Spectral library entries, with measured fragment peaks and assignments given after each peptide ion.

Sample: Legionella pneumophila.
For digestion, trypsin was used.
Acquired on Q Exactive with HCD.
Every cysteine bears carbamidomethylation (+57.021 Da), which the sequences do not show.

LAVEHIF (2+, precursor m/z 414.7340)
mz=110.072 int=217 Imm-H;
mz=120.081 int=98 Imm-F;
mz=138.066 int=24;
mz=143.118 int=41;
mz=155.045 int=37;
mz=157.133 int=780 a2;
mz=166.086 int=75 y1;
mz=169.086 int=22;
mz=171.113 int=36;
mz=174.055 int=27;
mz=183.149 int=210;
mz=185.128 int=394 b2;
mz=188.071 int=63;
mz=205.097 int=72;
mz=211.144 int=226;
mz=214.214 int=49;
mz=221.103 int=26;
mz=223.155 int=110;
mz=249.098 int=75;
mz=251.150 int=213;
mz=267.109 int=209;
mz=279.170 int=34 y2;
mz=295.103 int=41;
mz=302.150 int=999;
mz=348.166 int=42 VEH-H2O internal;
mz=362.182 int=34 EHI-H2O internal;
mz=366.177 int=689 VEH internal;
mz=380.193 int=131 EHI internal;
mz=396.203 int=32;
mz=408.188 int=38;
mz=409.219 int=88;
mz=437.214 int=336 AVEH internal;
mz=451.266 int=84;
mz=479.261 int=239 VEHI internal;
mz=522.303 int=175 a5;
mz=527.261 int=56 y4-H2O;
mz=545.272 int=127 y4;
mz=550.298 int=371 b5;
mz=644.340 int=238 y5;
mz=715.377 int=220 y6
ID confidence: very high, 99%

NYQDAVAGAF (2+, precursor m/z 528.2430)
mz=101.071 int=74 Imm-Q;
mz=110.072 int=33;
mz=120.081 int=818 Imm-F;
mz=129.066 int=99 AG internal;
mz=129.102 int=50;
mz=136.076 int=88 Imm-Y;
mz=155.081 int=64;
mz=166.086 int=999 y1;
mz=183.149 int=50;
mz=185.165 int=29;
mz=187.108 int=35;
mz=200.103 int=107 AGA internal;
mz=201.123 int=50;
mz=211.144 int=90;
mz=215.103 int=72;
mz=228.134 int=28 VAG internal;
mz=229.155 int=71;
mz=237.123 int=180 y2;
mz=244.093 int=32 QD internal;
mz=250.118 int=96 a2;
mz=278.113 int=50 b2;
mz=286.139 int=38 DAV internal;
mz=292.129 int=31 YQ internal;
mz=294.144 int=39 y3;
mz=302.358 int=33;
mz=314.207 int=42;
mz=315.130 int=50 QDA internal;
mz=328.186 int=76;
mz=342.238 int=106;
mz=365.181 int=42 y4;
mz=381.674 int=29;
mz=406.172 int=60 b3;
mz=521.199 int=41 b4;
mz=533.283 int=30;
mz=575.209 int=43 b5-NH3;
mz=592.236 int=107 b5;
mz=674.277 int=42 b6-NH3;
mz=691.304 int=107 b6;
mz=802.336 int=42 b8-NH3;
mz=819.364 int=31 b8
ID confidence: very high, 99%

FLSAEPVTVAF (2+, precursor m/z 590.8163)
mz=113.060 int=56;
mz=120.081 int=910 Imm-F;
mz=159.076 int=48 SA internal;
mz=166.086 int=999 y1;
mz=169.086 int=49;
mz=169.134 int=80 PV-CO internal;
mz=171.113 int=82 VA internal;
mz=173.129 int=72 LS-CO internal;
mz=185.165 int=191;
mz=191.118 int=46;
mz=197.128 int=74 PV internal;
mz=201.123 int=106 LS internal;
mz=213.160 int=501;
mz=233.165 int=302 a2;
mz=237.123 int=436 y2;
mz=261.160 int=149 b2;
mz=265.154 int=57;
mz=277.118 int=60;
mz=280.165 int=230 PVT-H2O internal;
mz=288.119 int=88 SAE internal;
mz=298.176 int=136 PVT internal;
mz=302.359 int=97;
mz=302.370 int=70;
mz=314.158 int=47;
mz=326.244 int=390;
mz=348.192 int=53 b3;
mz=379.234 int=81;
mz=397.244 int=64 PVTV internal;
mz=414.218 int=63;
mz=435.187 int=46;
mz=468.282 int=53 PVTVA internal;
mz=520.276 int=45 a5;
mz=530.261 int=54 b5-H2O;
mz=548.271 int=212 b5;
mz=567.276 int=50;
mz=666.346 int=66;
mz=744.394 int=52 b7;
mz=809.419 int=44;
mz=827.430 int=203 b8-H2O;
mz=845.440 int=95 b8
ID confidence: very high, 99%

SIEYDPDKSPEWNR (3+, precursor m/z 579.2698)
mz=110.072 int=43;
mz=120.081 int=64;
mz=128.107 int=43;
mz=129.102 int=121;
mz=136.076 int=64 Imm-Y;
mz=143.118 int=28;
mz=173.129 int=999 a2;
mz=175.119 int=84 y1;
mz=187.144 int=29;
mz=201.123 int=248 b2;
mz=213.087 int=71 DP internal;
mz=215.139 int=33;
mz=228.134 int=31;
mz=244.129 int=28 DK internal;
mz=247.107 int=46;
mz=265.118 int=49 EY-CO internal;
mz=275.102 int=63 EY-H2O internal;
mz=285.134 int=60;
mz=288.203 int=42;
mz=292.129 int=38;
mz=293.113 int=44 EY internal;
mz=304.161 int=91;
mz=310.140 int=32;
mz=330.166 int=44 b3;
mz=341.182 int=103 PDK internal;
mz=390.129 int=51;
mz=428.214 int=63 PDKS internal;
mz=458.735 int=37 y7++;
mz=475.241 int=76 y3;
mz=564.775 int=326 y9++;
mz=622.289 int=53 y10++;
mz=700.333 int=29;
mz=701.337 int=253 y5;
mz=703.821 int=62 y11++;
mz=759.336 int=96 y12-H2O++;
mz=768.342 int=195 y12++;
mz=788.369 int=206 y6;
mz=916.464 int=68 y7;
mz=1031.492 int=30 y8;
mz=1128.544 int=83 y9
ID confidence: very high, 99%